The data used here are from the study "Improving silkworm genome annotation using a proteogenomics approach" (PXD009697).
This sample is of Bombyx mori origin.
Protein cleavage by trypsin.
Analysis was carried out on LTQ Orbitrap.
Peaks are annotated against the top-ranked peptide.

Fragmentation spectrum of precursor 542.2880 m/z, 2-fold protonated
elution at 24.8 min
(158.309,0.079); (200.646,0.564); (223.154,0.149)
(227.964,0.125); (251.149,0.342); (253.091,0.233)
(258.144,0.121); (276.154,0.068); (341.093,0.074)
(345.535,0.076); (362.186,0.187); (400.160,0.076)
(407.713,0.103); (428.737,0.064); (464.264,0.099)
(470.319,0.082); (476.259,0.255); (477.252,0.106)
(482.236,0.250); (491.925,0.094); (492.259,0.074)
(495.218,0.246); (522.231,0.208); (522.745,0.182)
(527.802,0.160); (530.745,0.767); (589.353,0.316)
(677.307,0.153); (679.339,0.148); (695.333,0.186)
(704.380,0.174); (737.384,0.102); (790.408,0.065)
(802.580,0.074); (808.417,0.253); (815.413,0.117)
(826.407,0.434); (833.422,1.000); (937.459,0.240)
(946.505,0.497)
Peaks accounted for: 223.154 (a2); 251.149 (b2); 258.144 (y2-18); 276.154 (y2); 495.218 (b4); 589.353 (y5); 695.333 (b6); 704.380 (y6); 790.408 (b7-18); 808.417 (b7); 815.413 (y7-18); 833.422 (y7); 937.459 (b8); 946.505 (y8)
Candidate: HLEN(deam)SLIEK
Posterior probability: 99%
Calculated monoisotopic mass: 1082.5608 Da; Precursor error: +0.6 ppm; Matched intensity: 44%; Backbone bonds with an ion: 7 of 8; Neutral mass: 1082.561 Da